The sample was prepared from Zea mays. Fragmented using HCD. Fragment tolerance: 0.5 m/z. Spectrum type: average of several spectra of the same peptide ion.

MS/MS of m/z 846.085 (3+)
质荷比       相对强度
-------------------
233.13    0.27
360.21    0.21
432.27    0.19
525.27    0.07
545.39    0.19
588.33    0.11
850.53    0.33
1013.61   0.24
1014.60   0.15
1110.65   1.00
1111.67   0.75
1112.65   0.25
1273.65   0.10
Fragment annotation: {"360.21": "b3-H2O", "432.27": "y4", "545.39": "y5", "850.53": "y8", "1013.61": "y9", "1014.60": "y9 isotope", "1110.65": "y10", "1111.67": "y10 isotope", "1273.65": "y11"}
Peptide candidates:
1. FTEIFPVEDANYPYSAFIASVR	probable
Mods: none | Formula: C120H170N26O35 | Calculated mass: 2535.2322 Da | Explained intensity: 82% | Cleavages seen: 6 of 21 | Stretches of unproven order: F1-N11, S15-F17, A19-R22